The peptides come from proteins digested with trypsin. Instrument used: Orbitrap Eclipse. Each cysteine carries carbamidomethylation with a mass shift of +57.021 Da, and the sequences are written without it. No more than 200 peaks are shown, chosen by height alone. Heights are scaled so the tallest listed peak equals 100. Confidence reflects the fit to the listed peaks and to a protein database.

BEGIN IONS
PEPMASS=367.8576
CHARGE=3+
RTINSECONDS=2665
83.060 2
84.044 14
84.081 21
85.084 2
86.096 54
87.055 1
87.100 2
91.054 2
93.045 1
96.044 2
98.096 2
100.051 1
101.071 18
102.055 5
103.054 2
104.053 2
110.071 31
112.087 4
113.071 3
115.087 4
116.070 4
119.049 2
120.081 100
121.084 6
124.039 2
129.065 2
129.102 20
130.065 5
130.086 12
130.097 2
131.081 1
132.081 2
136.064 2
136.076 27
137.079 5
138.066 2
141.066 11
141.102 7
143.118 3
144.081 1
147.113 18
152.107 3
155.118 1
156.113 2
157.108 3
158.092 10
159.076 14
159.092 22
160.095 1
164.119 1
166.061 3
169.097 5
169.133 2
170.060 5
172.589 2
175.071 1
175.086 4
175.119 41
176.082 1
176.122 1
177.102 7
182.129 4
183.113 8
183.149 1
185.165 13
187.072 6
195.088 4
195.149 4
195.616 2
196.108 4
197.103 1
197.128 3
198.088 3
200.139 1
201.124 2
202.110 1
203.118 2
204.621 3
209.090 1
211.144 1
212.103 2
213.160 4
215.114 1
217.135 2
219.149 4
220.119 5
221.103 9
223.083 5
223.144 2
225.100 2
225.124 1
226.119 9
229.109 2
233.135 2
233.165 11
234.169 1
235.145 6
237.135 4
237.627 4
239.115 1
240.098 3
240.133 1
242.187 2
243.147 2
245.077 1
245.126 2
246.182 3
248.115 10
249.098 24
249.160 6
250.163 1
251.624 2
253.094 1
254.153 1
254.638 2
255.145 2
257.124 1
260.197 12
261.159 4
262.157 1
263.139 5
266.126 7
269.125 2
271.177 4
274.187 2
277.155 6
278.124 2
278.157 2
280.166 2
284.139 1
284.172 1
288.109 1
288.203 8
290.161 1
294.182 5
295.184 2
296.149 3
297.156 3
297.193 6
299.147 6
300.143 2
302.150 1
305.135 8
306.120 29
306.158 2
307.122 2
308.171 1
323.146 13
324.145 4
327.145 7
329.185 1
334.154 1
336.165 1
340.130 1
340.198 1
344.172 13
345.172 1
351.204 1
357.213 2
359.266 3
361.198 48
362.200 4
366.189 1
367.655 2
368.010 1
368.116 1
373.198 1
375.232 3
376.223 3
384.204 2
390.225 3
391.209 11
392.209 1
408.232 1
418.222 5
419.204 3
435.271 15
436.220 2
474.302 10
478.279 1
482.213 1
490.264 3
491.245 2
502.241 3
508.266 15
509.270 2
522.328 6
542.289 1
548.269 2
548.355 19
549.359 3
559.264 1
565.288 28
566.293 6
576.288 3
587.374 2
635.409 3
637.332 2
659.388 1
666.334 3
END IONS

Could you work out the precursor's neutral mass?
It comes to 1100.551 Da, via (m/z − 1.00728) × 3.

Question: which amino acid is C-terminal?
R (arginine).

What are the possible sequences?
QHGLTGFWR
Probability: 99%

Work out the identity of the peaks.
Imm-Q-NH3 (84.044) | Imm-L/I (86.096) | Imm-L/I M+1 (87.100) | a1 (101.071) | Imm-H (110.071) | Imm-R-NH3 (112.087) | Imm-F (120.081) | Imm-F M+1 (121.084) | internal-TG-CO (131.081) | internal-TG-H2O (141.066) | y1-H2O (157.108) | y1-NH3 (158.092) | internal-TG (159.076) | Imm-W (159.092) | Imm-W M+1 (160.095) | y2-NH3^2 (172.589) | y1 (175.119) | y1 M+1 (176.122) | internal-HG (195.088) | b2-H2O (248.115) | b2-NH3 (249.098) | y3^2 (254.638) | b2 (266.126) | b3-H2O (305.135) | b3-NH3 (306.120) | internal-FW-CO (306.158) | b3-NH3 M+1 (307.122) | internal-HGL (308.171) | b3 (323.146) | internal-FW (334.154) | y2-NH3 (344.172) | y2-NH3 M+1 (345.172) | y2 (361.198) | y2 M+1 (362.200) | b4-H2O (418.222) | b4-NH3 (419.204) | y3-NH3 (491.245) | y3 (508.266) | y3 M+1 (509.270) | y4 (565.288) | y4 M+1 (566.293) | b6-H2O (576.288) | y5 (666.334)

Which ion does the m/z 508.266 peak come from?
m/z 508.266 is due to y3, that is, the last 3 residues (FWR), charge 1+.